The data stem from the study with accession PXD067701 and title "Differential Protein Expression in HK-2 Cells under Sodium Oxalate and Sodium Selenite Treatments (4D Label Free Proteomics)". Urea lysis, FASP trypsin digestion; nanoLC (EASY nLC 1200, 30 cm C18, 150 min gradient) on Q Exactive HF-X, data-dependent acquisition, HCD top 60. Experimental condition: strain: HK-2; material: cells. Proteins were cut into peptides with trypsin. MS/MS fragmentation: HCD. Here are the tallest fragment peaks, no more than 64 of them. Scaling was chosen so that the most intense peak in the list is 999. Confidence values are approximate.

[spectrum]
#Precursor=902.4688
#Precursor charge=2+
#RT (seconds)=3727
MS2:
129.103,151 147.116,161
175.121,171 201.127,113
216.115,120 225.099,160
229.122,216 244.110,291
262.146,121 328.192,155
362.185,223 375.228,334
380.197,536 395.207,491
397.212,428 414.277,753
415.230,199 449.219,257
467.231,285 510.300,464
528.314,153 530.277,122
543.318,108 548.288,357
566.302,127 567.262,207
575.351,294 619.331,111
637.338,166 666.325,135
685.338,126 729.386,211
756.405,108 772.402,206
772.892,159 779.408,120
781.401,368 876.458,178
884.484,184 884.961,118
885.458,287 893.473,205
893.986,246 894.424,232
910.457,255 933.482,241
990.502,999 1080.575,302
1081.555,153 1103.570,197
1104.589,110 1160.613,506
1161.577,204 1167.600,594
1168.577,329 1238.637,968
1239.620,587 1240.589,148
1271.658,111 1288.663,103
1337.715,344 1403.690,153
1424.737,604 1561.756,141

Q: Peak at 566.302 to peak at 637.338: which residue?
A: Gap of 71.036 observed, consistent with residue mass 71.037 for alanine (A).

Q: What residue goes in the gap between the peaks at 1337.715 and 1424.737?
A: That is a gap of 87.022, so it matches serine (S) (residue mass 87.032).

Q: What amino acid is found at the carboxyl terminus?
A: R, that is, arginine.

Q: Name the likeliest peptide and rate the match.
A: ELHSVASGIMLVGDGYR (very strong, 99%)

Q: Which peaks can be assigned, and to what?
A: 175.121 (y1), 395.207 (y3), 567.262 (y5), 666.325 (y6), 779.408 (y7), 910.457 (y8), 1080.575 (y10), 1167.600 (y11), 1238.637 (y12), 1337.715 (y13), 1424.737 (y14), 781.401 (y15^2+), 380.197 (b3), 467.231 (b4), 566.302 (b5), 637.338 (b6), 619.331 (b12^2+), 772.402 (y15-18^2+), 772.892 (y15-17^2+), 362.185 (b3-18), 449.219 (b4-18), 548.288 (b5-18), 876.458 (b9-18), 893.473 (precursor-18^2+), 225.099 (internal HS)

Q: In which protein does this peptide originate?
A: Prolyl 3-hydroxylase 2 (P3H2, Q8IVL5), residues 478 to 494.

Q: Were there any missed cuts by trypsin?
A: There are none.